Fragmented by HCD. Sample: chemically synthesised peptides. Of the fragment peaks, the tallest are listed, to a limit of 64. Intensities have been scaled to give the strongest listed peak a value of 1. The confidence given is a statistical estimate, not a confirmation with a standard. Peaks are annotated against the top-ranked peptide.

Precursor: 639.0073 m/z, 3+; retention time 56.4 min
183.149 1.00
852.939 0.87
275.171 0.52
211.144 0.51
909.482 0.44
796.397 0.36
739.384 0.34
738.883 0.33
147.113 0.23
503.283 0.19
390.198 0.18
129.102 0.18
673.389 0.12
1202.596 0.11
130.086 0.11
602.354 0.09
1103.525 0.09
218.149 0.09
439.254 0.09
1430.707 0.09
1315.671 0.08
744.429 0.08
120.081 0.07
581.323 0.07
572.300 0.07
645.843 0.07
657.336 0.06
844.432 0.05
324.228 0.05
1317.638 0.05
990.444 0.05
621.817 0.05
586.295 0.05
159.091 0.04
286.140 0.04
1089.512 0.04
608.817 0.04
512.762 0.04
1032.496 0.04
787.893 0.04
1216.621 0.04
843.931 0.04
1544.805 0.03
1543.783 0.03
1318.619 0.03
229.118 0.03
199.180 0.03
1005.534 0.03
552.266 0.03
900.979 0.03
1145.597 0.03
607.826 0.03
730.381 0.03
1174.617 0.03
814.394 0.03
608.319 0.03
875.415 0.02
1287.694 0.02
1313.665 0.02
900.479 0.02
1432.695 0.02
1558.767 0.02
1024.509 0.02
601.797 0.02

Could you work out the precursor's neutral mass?
Neutral mass = 3 × (m/z − 1.00728) = 1914.000 Da.

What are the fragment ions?
a2 at 183.149, y15++ at 852.939, y3 at 275.171, b2 at 211.144, y16++ at 909.482, y14++ at 796.397, y13++ 13C at 739.384, y13++ at 738.883, y1 at 147.113, y5 at 503.283, y4 at 390.198, y1-H2O at 129.102, y7 at 673.389, y1-NH3 at 130.086, y6 at 602.354, y2 at 218.149, b4 at 439.254, y8 at 744.429, imm F at 120.081, y11++ at 581.323, y12++ at 645.843, b11++ at 657.336, y15-NH3++ at 844.432, b3 at 324.228, b10++ at 621.817, b9++ at 586.295, imm W at 159.091, internal LDG at 286.140, b8++ at 512.762, y15-H2O++ at 843.931, internal LD at 229.118, y10 at 1005.534, y16-H2O++ 13C at 900.979, b11 at 1313.665, y16-H2O++ at 900.479

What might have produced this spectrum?
PLLDWERNFAAVLDGAK [very strong, 99%]